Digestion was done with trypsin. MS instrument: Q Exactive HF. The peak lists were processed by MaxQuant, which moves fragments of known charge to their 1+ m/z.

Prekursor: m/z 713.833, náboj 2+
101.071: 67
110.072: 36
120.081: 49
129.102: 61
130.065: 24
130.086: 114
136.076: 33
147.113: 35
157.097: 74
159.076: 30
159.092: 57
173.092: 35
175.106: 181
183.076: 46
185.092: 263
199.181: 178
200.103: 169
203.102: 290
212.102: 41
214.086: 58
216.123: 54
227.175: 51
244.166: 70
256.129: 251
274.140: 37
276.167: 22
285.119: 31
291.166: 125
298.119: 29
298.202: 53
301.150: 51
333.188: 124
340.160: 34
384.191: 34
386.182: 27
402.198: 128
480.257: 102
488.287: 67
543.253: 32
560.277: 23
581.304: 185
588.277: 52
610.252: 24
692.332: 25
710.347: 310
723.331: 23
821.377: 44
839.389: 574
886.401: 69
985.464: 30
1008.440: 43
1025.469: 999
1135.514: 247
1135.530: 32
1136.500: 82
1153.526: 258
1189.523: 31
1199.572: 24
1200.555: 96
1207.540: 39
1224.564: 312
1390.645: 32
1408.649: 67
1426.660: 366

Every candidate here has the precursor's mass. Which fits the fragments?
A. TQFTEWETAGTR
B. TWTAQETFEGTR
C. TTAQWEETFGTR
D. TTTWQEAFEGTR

It's C: TTAQWEETFGTR.

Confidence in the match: 99%
Ion assignments: 276.167 [y2], 333.188 [y3], 480.257 [y4], 581.304 [y5], 710.347 [y6], 839.389 [y7], 1025.469 [y8], 1153.526 [y9], 1224.564 [y10], 203.102 [b2], 274.140 [b3], 402.198 [b4], 588.277 [b5], 692.332 [y6-H2O], 821.377 [y7-H2O], 1008.440 [y8-NH3], 1135.514 [y9-H2O], 1136.500 [y9-NH3], 1207.540 [y10-NH3], 185.092 [b2-H2O], 256.129 [b3-H2O], 384.191 [b4-H2O], 175.106 [a2], 1426.660 [p], 159.076 [internal GT], 173.092 [internal TA], 200.103 [internal AQ], 301.150 [internal TAQ], 386.182 [internal AQW], 101.071 [imm Q], 120.081 [imm F], 159.092 [imm W]